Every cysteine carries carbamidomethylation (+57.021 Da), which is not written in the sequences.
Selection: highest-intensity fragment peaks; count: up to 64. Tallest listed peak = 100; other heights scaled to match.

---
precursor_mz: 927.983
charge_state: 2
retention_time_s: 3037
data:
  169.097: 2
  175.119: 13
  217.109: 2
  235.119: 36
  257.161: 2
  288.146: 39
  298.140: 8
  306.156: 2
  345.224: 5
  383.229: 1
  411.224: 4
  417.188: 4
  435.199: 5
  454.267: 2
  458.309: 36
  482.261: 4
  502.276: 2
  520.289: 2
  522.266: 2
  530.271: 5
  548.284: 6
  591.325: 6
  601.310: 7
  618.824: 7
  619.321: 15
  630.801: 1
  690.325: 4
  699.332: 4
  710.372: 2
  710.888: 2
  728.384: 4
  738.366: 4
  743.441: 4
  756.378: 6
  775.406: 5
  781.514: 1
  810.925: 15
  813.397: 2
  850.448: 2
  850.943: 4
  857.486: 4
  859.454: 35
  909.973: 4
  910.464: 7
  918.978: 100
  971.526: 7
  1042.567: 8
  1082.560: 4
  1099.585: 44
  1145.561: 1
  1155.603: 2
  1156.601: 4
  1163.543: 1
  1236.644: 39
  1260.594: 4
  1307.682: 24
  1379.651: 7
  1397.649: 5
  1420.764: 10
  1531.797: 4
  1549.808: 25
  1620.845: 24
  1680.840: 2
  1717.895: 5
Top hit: HPAELAHGANNGLDIAVR
ID confidence: confident, 99%
Not ruled out: none
Modified residues: none
Theoretical neutral mass: 1853.9496 Da
Share of listed intensity explained: 94%
Bonds covered: 14 of 17
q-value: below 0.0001
Protein match: L-ascorbate peroxidase (APX, C4PBJ4)
Position in protein: 20-37
Taxon: Cajanus cajan
Precursor neutral mass: 1853.951 Da
Stretches of unproven order: G12-D14, A16-V17
Ion assignments: {"175.12": "y1", "345.22": "y3", "458.31": "y4", "743.44": "y7", "857.49": "y8", "971.53": "y9", "1042.57": "y10", "1099.59": "y11", "1236.64": "y12", "618.82": "y12^2", "1307.68": "y13", "1420.76": "y14", "710.89": "y14^2", "1549.81": "y15", "775.41": "y15^2", "1620.85": "y16", "810.93": "y16^2", "1717.90": "y17", "859.45": "y17^2", "235.12": "b2", "306.16": "b3", "435.20": "b4", "548.28": "b5", "619.32": "b6", "756.38": "b7", "813.40": "b8", "1397.65": "b14", "699.33": "b14^2", "1680.84": "b17", "257.16": "y2-NH3", "1082.56": "y11-NH3", "1531.80": "y15-H2O", "850.45": "y17-H2O^2", "850.94": "y17-NH3^2", "217.11": "b2-H2O", "288.15": "b3-H2O", "417.19": "b4-H2O", "530.27": "b5-H2O", "601.31": "b6-H2O", "738.37": "b7-H2O", "1379.65": "b14-H2O", "690.33": "b14-H2O^2", "520.29": "a5", "591.33": "a6", "728.38": "a7", "918.98": "parent-H2O^2", "169.10": "internal PA", "298.14": "internal PAE", "411.22": "internal PAEL", "482.26": "internal PAELA"}

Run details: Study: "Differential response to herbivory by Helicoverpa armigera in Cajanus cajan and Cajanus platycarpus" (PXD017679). The analysed material came from Cajanus cajan. Conditions of this sample: material: leaf. Enzyme: trypsin. MS instrument: Q Exactive HF.